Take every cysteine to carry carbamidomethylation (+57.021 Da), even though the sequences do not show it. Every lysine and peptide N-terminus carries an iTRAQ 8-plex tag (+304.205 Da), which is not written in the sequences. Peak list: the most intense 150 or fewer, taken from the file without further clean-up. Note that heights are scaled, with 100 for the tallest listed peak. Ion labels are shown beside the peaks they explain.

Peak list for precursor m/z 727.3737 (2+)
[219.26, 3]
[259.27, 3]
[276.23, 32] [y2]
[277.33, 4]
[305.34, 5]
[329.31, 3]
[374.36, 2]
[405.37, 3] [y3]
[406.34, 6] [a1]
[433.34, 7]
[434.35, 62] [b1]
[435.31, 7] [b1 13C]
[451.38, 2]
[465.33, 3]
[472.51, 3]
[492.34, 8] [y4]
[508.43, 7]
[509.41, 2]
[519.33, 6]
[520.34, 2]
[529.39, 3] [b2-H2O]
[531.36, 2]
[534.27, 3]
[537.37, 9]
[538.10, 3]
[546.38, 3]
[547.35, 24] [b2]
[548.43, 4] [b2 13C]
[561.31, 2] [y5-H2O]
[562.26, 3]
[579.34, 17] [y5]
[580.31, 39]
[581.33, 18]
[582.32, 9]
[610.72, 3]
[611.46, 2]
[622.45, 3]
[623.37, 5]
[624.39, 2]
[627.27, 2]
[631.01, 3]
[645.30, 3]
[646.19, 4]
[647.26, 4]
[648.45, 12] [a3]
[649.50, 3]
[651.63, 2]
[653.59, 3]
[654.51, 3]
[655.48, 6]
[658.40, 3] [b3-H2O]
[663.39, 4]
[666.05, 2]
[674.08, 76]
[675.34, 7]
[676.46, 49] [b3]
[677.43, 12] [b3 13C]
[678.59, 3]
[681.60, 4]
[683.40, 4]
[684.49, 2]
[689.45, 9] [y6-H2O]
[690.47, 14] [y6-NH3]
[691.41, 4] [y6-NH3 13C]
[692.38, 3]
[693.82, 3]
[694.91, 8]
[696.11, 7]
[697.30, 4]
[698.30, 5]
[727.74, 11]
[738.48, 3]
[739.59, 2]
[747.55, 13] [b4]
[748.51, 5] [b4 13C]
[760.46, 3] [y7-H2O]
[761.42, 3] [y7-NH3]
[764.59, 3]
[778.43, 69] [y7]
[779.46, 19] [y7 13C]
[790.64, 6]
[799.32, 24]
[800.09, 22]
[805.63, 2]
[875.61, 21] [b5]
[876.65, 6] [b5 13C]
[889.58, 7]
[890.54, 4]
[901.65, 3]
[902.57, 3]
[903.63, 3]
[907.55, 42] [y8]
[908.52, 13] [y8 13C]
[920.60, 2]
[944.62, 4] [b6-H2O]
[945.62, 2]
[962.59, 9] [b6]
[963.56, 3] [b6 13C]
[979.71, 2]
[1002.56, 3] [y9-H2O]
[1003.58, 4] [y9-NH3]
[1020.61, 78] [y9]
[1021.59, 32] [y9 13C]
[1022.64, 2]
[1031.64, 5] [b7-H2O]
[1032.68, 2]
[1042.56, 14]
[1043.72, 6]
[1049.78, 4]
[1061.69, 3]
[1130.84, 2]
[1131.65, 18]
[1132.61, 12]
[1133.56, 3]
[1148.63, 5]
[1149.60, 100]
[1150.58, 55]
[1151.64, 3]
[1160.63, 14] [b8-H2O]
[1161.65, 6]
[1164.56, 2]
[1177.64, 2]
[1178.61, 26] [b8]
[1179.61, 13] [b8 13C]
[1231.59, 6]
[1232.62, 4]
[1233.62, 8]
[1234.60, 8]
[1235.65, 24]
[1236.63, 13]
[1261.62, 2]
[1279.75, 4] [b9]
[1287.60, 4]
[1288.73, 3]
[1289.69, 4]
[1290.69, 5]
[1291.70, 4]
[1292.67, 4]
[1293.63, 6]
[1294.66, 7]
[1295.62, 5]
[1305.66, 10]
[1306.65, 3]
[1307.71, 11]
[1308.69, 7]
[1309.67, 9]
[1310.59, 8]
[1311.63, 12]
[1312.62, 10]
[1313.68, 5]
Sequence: ELEAQSSETR
Confidence: 0.99
Modified residues: only the fixed ones; Chemical formula: C52[13C]7H100N17[15N]O24; Share of listed intensity explained: 44%; Bonds covered: 9 of 9; Precursor neutral mass: 1452.733 Da

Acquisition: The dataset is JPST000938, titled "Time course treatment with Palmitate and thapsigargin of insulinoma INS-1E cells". Biological source: Rattus rattus. Sample details: material: INS-1E insulinoma cells; strain: INS-1E. Digestion: trypsin. Measured on LTQ Orbitrap Velos (CID). Expect fragment mass errors of up to 0.5 m/z.